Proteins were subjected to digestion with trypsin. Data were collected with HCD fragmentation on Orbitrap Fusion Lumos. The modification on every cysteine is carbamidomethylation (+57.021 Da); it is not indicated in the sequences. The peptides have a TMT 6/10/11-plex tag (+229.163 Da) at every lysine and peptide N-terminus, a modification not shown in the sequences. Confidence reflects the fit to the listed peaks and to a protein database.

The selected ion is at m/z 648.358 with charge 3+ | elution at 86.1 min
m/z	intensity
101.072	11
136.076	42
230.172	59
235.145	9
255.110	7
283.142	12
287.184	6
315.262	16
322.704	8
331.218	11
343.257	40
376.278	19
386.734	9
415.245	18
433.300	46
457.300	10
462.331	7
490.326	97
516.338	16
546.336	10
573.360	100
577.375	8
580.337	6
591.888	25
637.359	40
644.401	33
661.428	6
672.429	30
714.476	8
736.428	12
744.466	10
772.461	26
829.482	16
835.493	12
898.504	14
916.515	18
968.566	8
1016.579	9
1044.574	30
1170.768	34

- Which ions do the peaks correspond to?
  101.072  immonium Q
136.076  immonium Y
230.172  cleaved tag
283.142  int. PGQ
315.262  a1+
343.257  b1+
376.278  y1+
433.300  y2+
462.331  a2+
490.326  b2+
516.338  y3-CH4SO+
573.360  y4-CH4SO+
580.337  y3+
637.359  y4+
644.401  b4+
672.429  y5-CH4SO+
736.428  y5+
744.466  a5+
772.461  b5+
829.482  b6+
835.493  y6-CH4SO+
898.504  b7-H2O+
916.515  b7+
1016.579  a8+
1044.574  b8+

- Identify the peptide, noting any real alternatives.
  IFPGQGSQYVGM(ox)GK (99%)

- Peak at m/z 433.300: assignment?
  The ion y2+ accounts for m/z 433.300: the last 2 residues (GK), charge 1+.

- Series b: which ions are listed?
  b1, b2, b4, b5, b6, b7 and b8.

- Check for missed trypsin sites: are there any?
  None were missed.

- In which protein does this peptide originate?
  Malonyl CoA-acyl carrier protein transacylase (Dhaf_3818, B8FRS4), residues 7 to 20.